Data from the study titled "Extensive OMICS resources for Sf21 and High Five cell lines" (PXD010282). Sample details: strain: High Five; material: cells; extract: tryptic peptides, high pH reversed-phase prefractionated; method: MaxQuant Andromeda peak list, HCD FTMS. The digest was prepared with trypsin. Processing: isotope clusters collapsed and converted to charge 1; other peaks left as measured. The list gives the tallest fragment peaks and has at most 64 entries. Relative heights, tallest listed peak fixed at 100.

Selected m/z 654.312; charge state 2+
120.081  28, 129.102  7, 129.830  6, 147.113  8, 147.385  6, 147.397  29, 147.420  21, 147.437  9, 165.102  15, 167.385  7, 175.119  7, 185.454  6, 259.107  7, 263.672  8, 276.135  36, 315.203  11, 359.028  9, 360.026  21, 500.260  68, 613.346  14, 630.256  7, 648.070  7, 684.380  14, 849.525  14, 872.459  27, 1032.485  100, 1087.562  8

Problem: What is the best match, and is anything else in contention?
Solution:
  FQC(cam)STALPGGNR (0.99)

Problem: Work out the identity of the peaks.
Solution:
- y1, 175.12
- y5, 500.26
- y6, 613.35
- y7, 684.38
- y9, 872.46
- y10, 1032.49
- b2, 276.14
- b2-NH3, 259.11
- immonium F, 120.08

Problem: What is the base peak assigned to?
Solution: What appears at m/z 1032.485 is y10, namely the last 10 residues (CSTALPGGNR), charge 1+.

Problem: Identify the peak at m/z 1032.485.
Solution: Identity of m/z 1032.485: y10 - the last 10 residues (CSTALPGGNR), charge 1+.

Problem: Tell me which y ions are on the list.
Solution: y1, y5, y6, y7, y9 and y10.

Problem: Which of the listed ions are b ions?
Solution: b2.